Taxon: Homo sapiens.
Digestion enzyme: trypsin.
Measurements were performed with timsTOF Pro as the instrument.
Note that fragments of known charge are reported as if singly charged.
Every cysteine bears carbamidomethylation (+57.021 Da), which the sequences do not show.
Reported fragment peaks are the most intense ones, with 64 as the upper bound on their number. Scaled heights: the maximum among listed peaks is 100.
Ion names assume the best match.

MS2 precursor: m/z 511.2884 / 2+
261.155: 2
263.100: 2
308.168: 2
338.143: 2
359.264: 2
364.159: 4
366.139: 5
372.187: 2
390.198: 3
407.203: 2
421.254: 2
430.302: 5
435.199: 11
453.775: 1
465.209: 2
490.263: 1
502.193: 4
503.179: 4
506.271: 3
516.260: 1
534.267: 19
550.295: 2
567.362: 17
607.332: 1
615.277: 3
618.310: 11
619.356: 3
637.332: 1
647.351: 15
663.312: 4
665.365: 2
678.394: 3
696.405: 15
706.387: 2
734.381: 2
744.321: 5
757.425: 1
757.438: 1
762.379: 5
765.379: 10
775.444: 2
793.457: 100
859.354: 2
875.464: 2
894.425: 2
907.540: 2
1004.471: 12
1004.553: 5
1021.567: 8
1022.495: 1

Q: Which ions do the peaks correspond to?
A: int(EHA) = 338.143, y3 = 359.264, int(PEH) = 364.159, int(HAVL) = 421.254, y4 = 430.302, int(PEHA) = 435.199, y8(2+) = 453.775, int(PEHAV) = 534.267, y5 = 567.362, int(PEHAVL) = 647.351, b6 = 663.312, y6-18 = 678.394, y6 = 696.405, a7 = 734.381, b7 = 762.379, y7-18 = 775.444, y7 = 793.457, b8 = 875.464, prec = 1021.567

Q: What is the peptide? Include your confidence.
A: DLPEHAVLK
P(correct): 99%

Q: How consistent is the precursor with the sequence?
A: The deviation from the calculated m/z of 511.2875 is +1.8 ppm.